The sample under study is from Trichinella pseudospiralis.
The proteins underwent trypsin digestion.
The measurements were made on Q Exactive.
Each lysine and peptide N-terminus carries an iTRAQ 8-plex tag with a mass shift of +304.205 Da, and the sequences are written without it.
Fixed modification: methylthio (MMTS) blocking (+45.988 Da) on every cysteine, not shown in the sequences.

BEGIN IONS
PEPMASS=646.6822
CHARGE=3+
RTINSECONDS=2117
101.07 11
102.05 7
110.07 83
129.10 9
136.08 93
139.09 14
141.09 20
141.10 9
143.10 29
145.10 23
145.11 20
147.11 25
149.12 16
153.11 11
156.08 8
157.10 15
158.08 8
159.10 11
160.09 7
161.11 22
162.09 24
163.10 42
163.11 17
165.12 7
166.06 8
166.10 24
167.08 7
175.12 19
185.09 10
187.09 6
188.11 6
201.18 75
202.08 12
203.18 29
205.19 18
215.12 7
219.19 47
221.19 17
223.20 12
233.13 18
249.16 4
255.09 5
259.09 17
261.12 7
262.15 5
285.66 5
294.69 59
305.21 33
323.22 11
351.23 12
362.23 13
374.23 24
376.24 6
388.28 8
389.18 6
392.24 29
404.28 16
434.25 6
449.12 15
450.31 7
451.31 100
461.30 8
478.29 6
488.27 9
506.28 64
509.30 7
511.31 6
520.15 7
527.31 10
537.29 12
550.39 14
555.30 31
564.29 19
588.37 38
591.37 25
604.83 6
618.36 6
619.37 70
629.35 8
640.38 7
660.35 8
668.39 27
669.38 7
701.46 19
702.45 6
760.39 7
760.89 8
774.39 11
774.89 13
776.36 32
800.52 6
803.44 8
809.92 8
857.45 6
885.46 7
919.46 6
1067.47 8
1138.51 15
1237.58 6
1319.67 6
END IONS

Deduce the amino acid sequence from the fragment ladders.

The precursor is at m/z 646.6822, its charge is 3+, and its neutral mass is 1937.025 Da.

y series (read from the C-terminus; start 19.018, water plus a proton):
y1 451.31: +432.29 = K(+304.21)
y2 588.37: +137.06 = H
y3 701.46: +113.09 = L/I
y4 800.52: +99.06 = V
y(n) 1319.67: +519.15 = a stretch that the mass alone does not identify
Beyond the last y ion, up to the whole peptide (MH+): 618.36 = tentatively Q + W, after taking off the terminal +304.21, order unknown

b-ion ladder, read starting at the N-terminus, from a single proton (1.007):
b1 392.24: +391.23 = S with the terminal +304.21
b2 506.28: +114.04 = N
b3 619.37: +113.09 = L/I
b5 803.44: +184.07 = tentatively P + S, order unknown
b7 1067.47: +264.03 = tentatively C(+45.99) + D, order unknown
b8 1138.51: +71.04 = A
b9 1237.58: +99.07 = V
MH+ - H2O - last b ion: 682.44 = a stretch that the mass alone does not identify

Sequence with mass gaps: SNL(184.07 Da)(264.03 Da)AVLHK. L is written for L/I.

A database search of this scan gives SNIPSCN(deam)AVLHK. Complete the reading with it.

- PS: calculated 184.085, observed 184.07
- C(mmts)N(deam): calculated 264.024, observed 264.03
The peptide's calculated mass is 1937.032 Da.

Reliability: 98%
Fragment assignments:
| m/z | ion |
|---|---|
| 110.07 | imm H |
| 294.69 | y2^2 |
| 305.21 | whole tag |
| 351.23 | y3^2 |
| 392.24 | b1 |
| 449.12 | internal PSCN(deam) |
| 451.31 | y1 |
| 478.29 | a2 |
| 488.27 | b2-H2O |
| 506.28 | b2 |
| 520.15 | internal PSCN(deam)A |
| 588.37 | y2 |
| 591.37 | a3 |
| 619.37 | b3 |
| 701.46 | y3 |
| 800.52 | y4 |
| 803.44 | b5 |
| 1067.47 | b7 |
| 1138.51 | b8 |
| 1237.58 | b9 |
| 1319.67 | y9 |